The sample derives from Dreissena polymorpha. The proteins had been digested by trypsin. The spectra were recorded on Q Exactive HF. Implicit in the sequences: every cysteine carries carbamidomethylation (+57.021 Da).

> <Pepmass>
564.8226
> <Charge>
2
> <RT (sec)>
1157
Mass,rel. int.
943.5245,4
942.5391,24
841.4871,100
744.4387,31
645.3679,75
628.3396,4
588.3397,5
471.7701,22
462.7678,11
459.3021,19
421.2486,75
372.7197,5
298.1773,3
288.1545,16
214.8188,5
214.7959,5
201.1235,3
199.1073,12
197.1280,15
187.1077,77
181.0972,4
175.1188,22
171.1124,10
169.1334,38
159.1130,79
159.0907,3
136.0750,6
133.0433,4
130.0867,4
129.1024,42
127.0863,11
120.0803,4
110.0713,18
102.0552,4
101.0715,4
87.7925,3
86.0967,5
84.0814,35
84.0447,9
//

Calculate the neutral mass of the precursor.
Result 1127.631 Da; calc: (m/z − 1.00728) × 2.

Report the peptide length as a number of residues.
Residue count: 11.

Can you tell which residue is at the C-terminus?
Arginine [R].

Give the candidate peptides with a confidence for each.
1) SVTPVGEGKVR, 0.99

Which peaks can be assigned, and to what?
[(84.04, "Imm-E-H2O"), (84.08, "Imm-K-NH3"), (102.06, "Imm-E"), (159.11, "a2"), (169.13, "internal-PV-CO"), (171.11, "internal-TP-CO"), (175.12, "y1"), (181.10, "internal-TP-H2O"), (187.11, "b2"), (197.13, "internal-PV"), (199.11, "internal-TP"), (201.12, "internal-VT"), (288.15, "b3"), (298.18, "internal-VTP"), (372.72, "y7^2"), (421.25, "y8^2"), (459.30, "y4"), (462.77, "y9-H2O^2"), (471.77, "y9^2"), (588.34, "y5"), (628.34, "y6-NH3"), (645.37, "y6"), (744.44, "y7"), (841.49, "y8"), (942.54, "y9")]

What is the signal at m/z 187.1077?
The peak at m/z 187.1077 belongs to b2, i.e. the first 2 residues (SV), charge 1+.

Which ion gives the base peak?
mz=841.4871; ion=y8; description=the last 8 residues (PVGEGKVR), charge 1+

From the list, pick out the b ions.
b2 and b3.

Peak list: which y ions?
y1, y4, y5, y6, y7, y8 and y9.